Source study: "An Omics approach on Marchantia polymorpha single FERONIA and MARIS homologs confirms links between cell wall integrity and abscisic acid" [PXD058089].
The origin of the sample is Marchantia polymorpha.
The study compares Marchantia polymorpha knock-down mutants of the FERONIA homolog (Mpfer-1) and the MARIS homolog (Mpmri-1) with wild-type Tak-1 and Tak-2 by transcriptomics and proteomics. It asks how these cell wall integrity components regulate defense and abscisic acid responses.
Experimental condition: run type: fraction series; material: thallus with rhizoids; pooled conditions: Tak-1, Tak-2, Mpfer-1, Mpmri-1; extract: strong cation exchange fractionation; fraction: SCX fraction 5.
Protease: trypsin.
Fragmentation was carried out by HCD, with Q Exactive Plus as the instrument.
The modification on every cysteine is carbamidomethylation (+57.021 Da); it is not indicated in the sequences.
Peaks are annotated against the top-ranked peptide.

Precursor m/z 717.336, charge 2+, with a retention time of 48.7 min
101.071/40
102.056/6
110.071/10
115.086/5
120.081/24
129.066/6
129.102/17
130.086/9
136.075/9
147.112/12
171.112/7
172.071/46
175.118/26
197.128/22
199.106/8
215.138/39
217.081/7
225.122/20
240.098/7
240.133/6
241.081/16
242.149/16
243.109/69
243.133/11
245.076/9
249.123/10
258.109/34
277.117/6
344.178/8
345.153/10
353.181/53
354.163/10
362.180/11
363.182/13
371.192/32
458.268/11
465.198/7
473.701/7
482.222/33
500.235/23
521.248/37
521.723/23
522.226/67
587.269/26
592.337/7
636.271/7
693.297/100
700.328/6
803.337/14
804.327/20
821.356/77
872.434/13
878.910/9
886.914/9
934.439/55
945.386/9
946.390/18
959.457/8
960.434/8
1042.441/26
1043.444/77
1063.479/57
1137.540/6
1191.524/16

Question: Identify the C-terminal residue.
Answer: The residue is arginine (R).

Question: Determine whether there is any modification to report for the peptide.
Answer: No reportable modification.

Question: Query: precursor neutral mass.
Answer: By the relation M = (m/z − 1.00728) × 2, M is 1432.657 Da.

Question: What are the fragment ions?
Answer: y1+ +R 175.12, y3+ +GM 363.18, y5+ +GT 521.25, y6+ +D 636.27, y7+ +G 693.30, y8+ +Q 821.36, y9+ +L 934.44, y10+ +E 1063.48, b2+ +EL 243.13, b3+ +Q 371.19, b4+ +E 500.24, y8-H2O+ 803.34, y8-NH3+ 804.33, y11-H2O++ 587.27, b2-H2O+ 225.12, b3-H2O+ 353.18, b3-NH3+ 354.16, b4-H2O+ 482.22, a1+ 102.06, a2+ 215.14, internal QE-H2O 240.10, internal LQ 242.15, internal QE 258.11, imm(Q) 101.07

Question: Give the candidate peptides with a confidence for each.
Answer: ELQELQGDGTGMR (0.99)

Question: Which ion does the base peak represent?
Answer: m/z 693.297: y7+, the last 7 residues (GDGTGMR), charge 1+.